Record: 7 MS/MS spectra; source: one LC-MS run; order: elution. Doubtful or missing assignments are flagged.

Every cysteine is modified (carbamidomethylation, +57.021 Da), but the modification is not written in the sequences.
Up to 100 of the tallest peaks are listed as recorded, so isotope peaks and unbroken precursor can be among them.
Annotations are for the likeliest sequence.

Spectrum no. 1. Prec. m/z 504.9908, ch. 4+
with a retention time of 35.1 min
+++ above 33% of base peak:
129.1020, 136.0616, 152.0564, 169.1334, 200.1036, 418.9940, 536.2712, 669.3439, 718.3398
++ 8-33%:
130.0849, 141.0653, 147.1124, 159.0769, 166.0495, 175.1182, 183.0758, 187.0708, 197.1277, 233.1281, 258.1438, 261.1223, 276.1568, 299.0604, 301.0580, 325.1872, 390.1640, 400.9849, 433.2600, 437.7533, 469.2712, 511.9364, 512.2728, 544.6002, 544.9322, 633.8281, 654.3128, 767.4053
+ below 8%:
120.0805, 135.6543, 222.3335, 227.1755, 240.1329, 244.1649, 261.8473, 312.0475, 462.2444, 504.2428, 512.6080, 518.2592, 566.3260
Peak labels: 536.2712 is y4, 669.3439 is y12-H3PO4++, 718.3398 is y12++, 169.1334 is PV-CO internal, 129.1020 is y1-H2O, 200.1036 is b2, 147.1124 is y1, 159.0769 is GE-CO internal, 183.0758 is b2-NH3, 197.1277 is PV internal, 261.1223 is PY internal, 767.4053 is y14-H3PO4++, 130.0849 is y1-NH3, 258.1438 is y2-H2O, 437.7533 is y7++, 187.0708 is GE internal, 390.1640 is PYE internal, 276.1568 is y2, 325.1872 is y5++, 544.6002 is y14+++, 654.3128 is y10++, 233.1281 is PY-CO internal, 633.8281 is y11-H3PO4++, 518.2592 is y4-H2O, 462.2444 is PVAGH internal
Match: AQGEPVAGHES[Phospho]PKIPYEK
Certainty: 0.99
Chemical formula: C86H134N23O31P
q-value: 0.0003
Observed mass: 2015.934 Da

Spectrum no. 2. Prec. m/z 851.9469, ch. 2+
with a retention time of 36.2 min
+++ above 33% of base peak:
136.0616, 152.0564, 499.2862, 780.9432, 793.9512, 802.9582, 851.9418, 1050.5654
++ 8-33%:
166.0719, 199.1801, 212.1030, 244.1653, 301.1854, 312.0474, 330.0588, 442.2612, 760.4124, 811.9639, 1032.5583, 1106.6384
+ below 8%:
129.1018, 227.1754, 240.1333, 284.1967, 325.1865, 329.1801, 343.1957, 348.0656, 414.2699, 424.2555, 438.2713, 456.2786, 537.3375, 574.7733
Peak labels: 802.9582 is precursor-H3PO4++, 1050.5654 is y10-H3PO4, 851.9418 is precursor++, 499.2862 is y5, 1106.6384 is b11-H3PO4, 199.1801 is a2, 301.1854 is y3, 244.1653 is y2, 574.7733 is y10++, 438.2713 is b5-H2O, 129.1018 is y1-H2O, 537.3375 is b6-H2O, 329.1801 is GTAV internal, 456.2786 is b5, 343.1957 is IGTA internal, 227.1754 is b2, 284.1967 is b3, 325.1865 is VPQ internal
Match: LIGTAVPQRTS[Phospho]PTGPK
Certainty: 0.75
Alternative assignments: LIGTAVPQRT[Phospho]SPTGPK (confidence 0.15)
Too few site-determining ions to place the modification firmly.
Observed mass: 1701.879 Da

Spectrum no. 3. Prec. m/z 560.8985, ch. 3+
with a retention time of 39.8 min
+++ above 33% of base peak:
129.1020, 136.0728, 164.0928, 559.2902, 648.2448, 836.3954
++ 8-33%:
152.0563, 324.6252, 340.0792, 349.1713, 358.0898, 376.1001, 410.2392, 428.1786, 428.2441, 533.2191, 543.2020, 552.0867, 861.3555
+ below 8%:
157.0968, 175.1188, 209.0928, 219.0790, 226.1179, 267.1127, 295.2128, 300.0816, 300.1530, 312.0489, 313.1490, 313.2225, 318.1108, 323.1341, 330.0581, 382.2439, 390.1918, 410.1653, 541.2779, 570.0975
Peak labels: 648.2448 is y6-H3PO4, 559.2902 is b5, 129.1020 is GV-CO internal, 836.3954 is b8, 861.3555 is y9-H3PO4, 533.2191 is y5-H3PO4, 410.2392 is b4-H2O, 349.1713 is y3, 324.6252 is y6-H3PO4++, 541.2779 is b5-H2O, 390.1918 is b7++, 313.2225 is b3, 318.1108 is ADM internal, 300.1530 is LAD internal, 157.0968 is GV internal, 295.2128 is b3-H2O, 267.1127 is y5-H3PO4++
Match: KLADMYGGVDS[Phospho]DKDS
Certainty: 0.65
Alternative assignments: KLADMYGGVDSDKDS[Phospho] (confidence 0.30)
Too few site-determining ions to place the modification firmly.
Observed mass: 1679.674 Da

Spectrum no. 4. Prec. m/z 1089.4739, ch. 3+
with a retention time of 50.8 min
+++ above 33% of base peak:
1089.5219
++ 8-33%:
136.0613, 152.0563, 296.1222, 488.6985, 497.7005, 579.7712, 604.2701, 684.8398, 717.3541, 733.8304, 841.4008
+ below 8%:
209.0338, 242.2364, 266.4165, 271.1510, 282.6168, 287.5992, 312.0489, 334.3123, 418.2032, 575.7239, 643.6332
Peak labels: none made
Match: not identified
Observed mass: 3265.400 Da

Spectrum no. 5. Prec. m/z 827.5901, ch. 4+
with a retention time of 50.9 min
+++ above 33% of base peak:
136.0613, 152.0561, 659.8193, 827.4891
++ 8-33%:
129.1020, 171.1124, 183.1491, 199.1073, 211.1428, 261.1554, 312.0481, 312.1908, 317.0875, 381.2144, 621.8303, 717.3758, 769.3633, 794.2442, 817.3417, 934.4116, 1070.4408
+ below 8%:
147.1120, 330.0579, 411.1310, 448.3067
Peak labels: 659.8193 is y12++, 171.1124 is a2, 129.1020 is y1-H2O, 199.1073 is b2, 312.1908 is b3, 381.2144 is b4-H2O, 261.1554 is y2, 147.1120 is y1
Match: TPLSFTNPLHS[Phospho]DDS[Phospho]DSDERNSDGAVTQNK
Certainty: 0.10
Alternative assignments: TPLSFT[Phospho]NPLHSDDS[Phospho]DSDERNSDGAVTQNK (confidence 0.05); TPLS[Phospho]FTNPLHSDDS[Phospho]DSDERNSDGAVTQNK (confidence 0.05); TPLSFTNPLHS[Phospho]DDSDS[Phospho]DERNSDGAVTQNK (confidence 0.05)
Too few site-determining ions to place the modification firmly.
Observed mass: 3306.331 Da

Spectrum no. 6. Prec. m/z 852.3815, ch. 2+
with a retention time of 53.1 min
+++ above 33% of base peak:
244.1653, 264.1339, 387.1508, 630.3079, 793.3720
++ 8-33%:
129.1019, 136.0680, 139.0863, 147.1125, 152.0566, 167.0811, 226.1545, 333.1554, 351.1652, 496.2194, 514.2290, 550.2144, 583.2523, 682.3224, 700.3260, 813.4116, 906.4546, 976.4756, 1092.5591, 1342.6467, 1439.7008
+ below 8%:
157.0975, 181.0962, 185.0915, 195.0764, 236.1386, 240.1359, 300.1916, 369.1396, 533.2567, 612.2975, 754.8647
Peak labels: 264.1339 is b3-H3PO4, 244.1653 is y2, 630.3079 is y6, 387.1508 is PSSD internal, 793.3720 is y7, 906.4546 is y8, 167.0811 is b2-H3PO4, 1342.6467 is y12, 1092.5591 is y10, 813.4116 is b8-H3PO4, 1439.7008 is y13, 976.4756 is b9-H3PO4, 700.3260 is b7-H3PO4, 351.1652 is b4-H3PO4, 226.1545 is y2-H2O, 129.1019 is y1-H2O, 147.1125 is y1, 514.2290 is b5-H3PO4, 185.0915 is PS internal, 533.2567 is y5, 612.2975 is y6-H2O, 300.1916 is SVL internal, 157.0975 is PS-CO internal
Match: S[Phospho]PPSYSVLYPSSDPK
Certainty: 0.99
Chemical formula: C74H111N16O28P
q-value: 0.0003
Observed mass: 1702.748 Da

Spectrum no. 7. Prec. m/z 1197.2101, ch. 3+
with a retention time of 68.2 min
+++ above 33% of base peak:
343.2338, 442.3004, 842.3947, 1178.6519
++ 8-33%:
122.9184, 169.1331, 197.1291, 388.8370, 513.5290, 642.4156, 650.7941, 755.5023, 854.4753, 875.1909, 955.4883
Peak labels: 343.2338 is y3, 842.3947 is b7, 442.3004 is y4, 955.4883 is b8, 642.4156 is y6, 169.1331 is VP-CO internal, 197.1291 is VP internal, 755.5023 is y7
Match: RAEQIEDINNTGTES[Phospho]ASEEGDDS[Phospho]LLITVVPVK
Certainty: 0.10
Alternative assignments: RAEQIEDINNTGTESAS[Phospho]EEGDDS[Phospho]LLITVVPVK (confidence 0.10); RAEQIEDINNTGTES[Phospho]AS[Phospho]EEGDDSLLITVVPVK (confidence 0.10); RAEQIEDINNT[Phospho]GTESASEEGDDS[Phospho]LLITVVPVK (confidence 0.05)
Too few site-determining ions to place the modification firmly.
Observed mass: 3588.608 Da

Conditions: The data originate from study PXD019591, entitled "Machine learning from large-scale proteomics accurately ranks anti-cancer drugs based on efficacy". Sample origin: Homo sapiens. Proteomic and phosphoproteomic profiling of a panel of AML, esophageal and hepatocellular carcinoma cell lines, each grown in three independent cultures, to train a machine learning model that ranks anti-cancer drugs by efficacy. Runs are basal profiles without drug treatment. Sample details: material: cancer cell line. The digest was prepared with trypsin. Mass spectrometer used: Q Exactive Plus.